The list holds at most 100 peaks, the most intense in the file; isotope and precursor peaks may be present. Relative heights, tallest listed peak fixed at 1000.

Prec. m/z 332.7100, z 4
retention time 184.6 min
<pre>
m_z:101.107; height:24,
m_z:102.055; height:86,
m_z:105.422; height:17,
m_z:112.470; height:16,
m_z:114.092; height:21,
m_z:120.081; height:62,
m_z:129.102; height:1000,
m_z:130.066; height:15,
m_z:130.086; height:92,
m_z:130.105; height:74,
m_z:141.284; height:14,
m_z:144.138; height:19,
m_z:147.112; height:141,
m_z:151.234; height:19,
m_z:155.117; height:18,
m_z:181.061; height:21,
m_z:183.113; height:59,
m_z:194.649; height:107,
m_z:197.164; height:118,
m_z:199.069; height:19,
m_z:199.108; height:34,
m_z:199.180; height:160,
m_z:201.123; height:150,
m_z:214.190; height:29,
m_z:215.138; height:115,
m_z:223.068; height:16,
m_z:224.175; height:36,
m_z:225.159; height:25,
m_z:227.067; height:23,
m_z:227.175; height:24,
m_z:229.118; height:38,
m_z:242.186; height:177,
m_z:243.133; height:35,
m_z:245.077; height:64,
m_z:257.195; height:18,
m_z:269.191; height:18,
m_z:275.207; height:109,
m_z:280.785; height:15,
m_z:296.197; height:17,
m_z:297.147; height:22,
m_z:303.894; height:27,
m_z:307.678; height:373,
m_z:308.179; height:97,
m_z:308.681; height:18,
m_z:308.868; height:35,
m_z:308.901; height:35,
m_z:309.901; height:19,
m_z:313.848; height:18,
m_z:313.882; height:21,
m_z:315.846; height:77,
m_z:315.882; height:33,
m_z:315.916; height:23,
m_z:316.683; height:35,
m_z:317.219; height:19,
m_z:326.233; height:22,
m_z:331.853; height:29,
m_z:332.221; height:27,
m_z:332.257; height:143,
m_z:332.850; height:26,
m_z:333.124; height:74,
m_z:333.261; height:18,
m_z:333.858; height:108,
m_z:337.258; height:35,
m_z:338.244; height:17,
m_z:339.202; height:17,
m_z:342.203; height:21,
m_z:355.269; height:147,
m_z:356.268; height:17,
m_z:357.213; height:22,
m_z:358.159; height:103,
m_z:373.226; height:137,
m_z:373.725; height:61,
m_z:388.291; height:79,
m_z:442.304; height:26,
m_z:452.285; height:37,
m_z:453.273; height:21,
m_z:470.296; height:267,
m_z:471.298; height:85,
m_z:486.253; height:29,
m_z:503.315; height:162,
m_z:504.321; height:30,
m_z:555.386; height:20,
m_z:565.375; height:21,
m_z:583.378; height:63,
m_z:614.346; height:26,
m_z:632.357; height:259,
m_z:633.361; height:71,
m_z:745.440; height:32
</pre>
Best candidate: KLLDLIEDLKK, probability 99%
Precursor error: -1.0 ppm; Source protein: Kinesin-like protein KIF20B (KIF20B, Q96Q89); Protein positions: 575-585; Stretches of unproven order: K1-L2
Interpreted peaks: {"101.107": "a1", "102.055": "Imm-E", "129.102": "y1-H2O", "130.086": "y1-NH3", "130.105": "y1-H2O isotope", "147.112": "y1", "194.649": "y3 2+", "199.180": "int(LL-CO)", "201.123": "int(LD-CO)", "214.190": "a2", "215.138": "int(IE-CO)", "224.175": "b2-H2O", "225.159": "b2-NH3", "227.067": "int(ED-H2O)", "227.175": "int(LL)", "229.118": "int(LD)", "242.186": "b2", "243.133": "int(IE)", "245.077": "int(ED)", "257.195": "y2-H2O", "275.207": "y2", "307.678": "y5-H2O 2+", "308.179": "y5-H2O 2+ isotope", "308.681": "y5-H2O 2+ 2nd isotope", "316.683": "y5 2+", "337.258": "b3-H2O", "338.244": "b3-NH3", "342.203": "int(LLD)", "355.269": "b3", "357.213": "int(DLK)", "358.159": "int(IED)", "373.226": "y6 2+", "373.725": "y6 2+ isotope", "388.291": "y3", "442.304": "a4", "452.285": "b4-H2O", "453.273": "b4-NH3", "470.296": "b4", "471.298": "b4 isotope", "486.253": "int(EDLK)", "503.315": "y4", "504.321": "y4 isotope", "555.386": "a5", "583.378": "b5", "614.346": "y5-H2O", "632.357": "y5", "633.361": "y5 isotope", "745.440": "y6"}

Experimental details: The sample was taken from Homo sapiens. The sample: strain: K562; treatment: none (nuclear proteome); extract: nuclear extract, FASP digest; method: label-free, SAX fractionation; fraction: SAX pH 8. The proteins were cleaved with trypsin. Fragmentation = HCD.